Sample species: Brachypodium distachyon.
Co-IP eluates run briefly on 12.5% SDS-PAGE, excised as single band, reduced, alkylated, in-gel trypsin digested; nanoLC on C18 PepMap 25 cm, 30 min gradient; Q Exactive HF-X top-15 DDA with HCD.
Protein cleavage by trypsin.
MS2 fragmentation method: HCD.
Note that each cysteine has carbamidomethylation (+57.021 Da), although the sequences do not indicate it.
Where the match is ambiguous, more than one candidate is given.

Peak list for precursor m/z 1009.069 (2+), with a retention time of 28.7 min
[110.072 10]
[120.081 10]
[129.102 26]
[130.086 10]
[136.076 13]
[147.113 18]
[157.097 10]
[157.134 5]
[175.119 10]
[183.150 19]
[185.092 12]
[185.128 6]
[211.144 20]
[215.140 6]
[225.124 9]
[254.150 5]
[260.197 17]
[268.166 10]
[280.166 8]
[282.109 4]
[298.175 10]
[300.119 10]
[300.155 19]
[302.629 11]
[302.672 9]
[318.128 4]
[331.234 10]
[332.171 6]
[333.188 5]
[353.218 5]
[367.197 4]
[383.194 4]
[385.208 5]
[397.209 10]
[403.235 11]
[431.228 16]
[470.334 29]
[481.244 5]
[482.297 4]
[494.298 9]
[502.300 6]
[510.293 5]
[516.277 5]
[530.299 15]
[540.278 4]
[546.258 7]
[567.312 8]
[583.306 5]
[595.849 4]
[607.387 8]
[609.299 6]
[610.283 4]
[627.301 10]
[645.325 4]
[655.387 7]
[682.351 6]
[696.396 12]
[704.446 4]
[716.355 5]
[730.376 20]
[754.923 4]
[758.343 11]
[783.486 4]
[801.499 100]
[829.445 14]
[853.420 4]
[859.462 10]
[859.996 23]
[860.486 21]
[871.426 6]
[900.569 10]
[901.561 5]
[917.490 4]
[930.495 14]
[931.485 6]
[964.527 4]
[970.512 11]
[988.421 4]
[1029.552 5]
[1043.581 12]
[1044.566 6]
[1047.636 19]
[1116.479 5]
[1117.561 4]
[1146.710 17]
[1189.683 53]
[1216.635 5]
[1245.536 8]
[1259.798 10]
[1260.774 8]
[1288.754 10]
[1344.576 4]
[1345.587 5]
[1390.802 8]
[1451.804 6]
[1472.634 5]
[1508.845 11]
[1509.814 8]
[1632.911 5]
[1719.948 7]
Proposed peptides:
- SPLSGGQMLVFVPPHPLIK (prob. 99%)
Cleavages seen: 14 of 18 | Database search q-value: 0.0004 | Source protein: uracil phosphoribosyltransferase (LOC100821601, I1HIU1) | Protein positions: 75-93 | Organism: Brachypodium distachyon | Precursor neutral mass: 2016.123 Da | Residues the ladder does not order: S1-P2, G5-Q7, P16-L17
Peak identities: 801.499 (y7) | 470.334 (y4) | 129.102 (y1-H2O) | 860.486 (y16++) | 211.144 (internal-PL) | 1047.636 (y9) | 183.150 (internal-PL-CO) | 147.113 (y1) | 1146.710 (y10) | 260.197 (y2) | 185.092 (b2) | 758.343 (b8) | 970.512 (b10) | 627.301 (b7) | 1259.798 (y11) | 157.097 (a2) | 130.086 (y1-NH3) | 298.175 (b3) | 120.081 (immonium F) | 900.569 (y8) | 110.072 (immonium H) | 280.166 (b3-H2O) | 607.387 (y5) | 1390.802 (y12) | 655.387 (internal-PPHPLI) | 1719.948 (y16) | 871.426 (b9) | 609.299 (b7-H2O) | 332.171 (internal-PPH) | 1216.635 (b12) | 481.244 (b6-H2O) | 1632.911 (y15) | 385.208 (b4) | 853.420 (b9-H2O) | 610.283 (b7-NH3) | 704.446 (y6) | 1117.561 (b11) | 367.197 (b4-H2O) | 540.278 (internal-PLSGGQ)